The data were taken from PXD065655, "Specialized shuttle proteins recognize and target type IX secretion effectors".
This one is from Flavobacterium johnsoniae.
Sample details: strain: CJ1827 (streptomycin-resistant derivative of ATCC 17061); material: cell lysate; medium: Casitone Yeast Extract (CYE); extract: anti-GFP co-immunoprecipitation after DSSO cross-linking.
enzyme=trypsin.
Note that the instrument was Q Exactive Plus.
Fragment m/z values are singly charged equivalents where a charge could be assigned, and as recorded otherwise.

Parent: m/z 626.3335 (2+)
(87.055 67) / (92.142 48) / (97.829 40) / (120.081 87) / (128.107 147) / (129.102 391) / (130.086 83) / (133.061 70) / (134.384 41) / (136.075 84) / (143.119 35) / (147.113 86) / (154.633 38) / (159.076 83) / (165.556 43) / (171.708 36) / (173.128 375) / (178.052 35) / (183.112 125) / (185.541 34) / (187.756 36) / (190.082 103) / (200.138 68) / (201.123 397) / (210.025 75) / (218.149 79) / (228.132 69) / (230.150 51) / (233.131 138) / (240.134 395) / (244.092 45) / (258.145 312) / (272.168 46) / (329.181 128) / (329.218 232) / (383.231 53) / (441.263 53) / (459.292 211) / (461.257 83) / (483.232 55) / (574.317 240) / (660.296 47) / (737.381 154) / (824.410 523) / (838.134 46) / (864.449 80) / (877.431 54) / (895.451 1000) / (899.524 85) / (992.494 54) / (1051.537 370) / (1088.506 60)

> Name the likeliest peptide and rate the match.
VTGVASYDGAIAK (prob. 99%)

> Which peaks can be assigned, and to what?
147.113: y1, 218.149: y2, 459.292: y5, 574.317: y6, 737.381: y7, 824.410: y8, 895.451: y9, 1051.537: y11, 201.123: b2, 258.145: b3, 129.102: y1-H2O, 130.086: y1-NH3, 200.138: y2-H2O, 877.431: y9-H2O, 183.112: b2-H2O, 240.134: b3-H2O, 173.128: a2, 230.150: a3, 159.076: internal TG, 228.132: internal GVA, 244.092: internal DGA, 329.181: internal TGVA, 136.075: Y immonium